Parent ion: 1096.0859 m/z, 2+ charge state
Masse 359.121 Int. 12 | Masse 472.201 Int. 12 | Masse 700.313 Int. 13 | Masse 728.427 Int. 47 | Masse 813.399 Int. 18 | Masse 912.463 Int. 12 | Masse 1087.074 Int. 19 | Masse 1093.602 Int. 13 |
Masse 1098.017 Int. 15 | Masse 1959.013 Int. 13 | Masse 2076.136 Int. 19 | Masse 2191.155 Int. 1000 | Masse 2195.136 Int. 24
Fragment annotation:
728.427,y6
1093.602,y9 +LHD
2076.136,y18
359.121,b3 +DQD
472.201,b4 +I
700.313,b6 +LD
813.399,b7 +L
912.463,b8 +V
1087.074,p-H2O^2+
2191.155,p
Match: DQDILDLVSVLHDPETLLR 0.90
Modified residues: none; Formula: C96H159N25O33; Calculated mass: 2190.1532 Da; Share of listed intensity explained: 96%; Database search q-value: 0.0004; From protein: Porphobilinogen deaminase (Hmbs, P22907); Measured neutral mass: 2190.157 Da

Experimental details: The sample is from Mus musculus. Sample conditions: treatment: proximity-dependent biotinylation of Lima1 interactors; extract: anti-biotin antibody enrichment of biotinylated peptides. Cleaved with trypsin. These spectra were measured on timsTOF Pro. Fragment peaks have been charge-reduced to 1+ wherever their charge could be determined.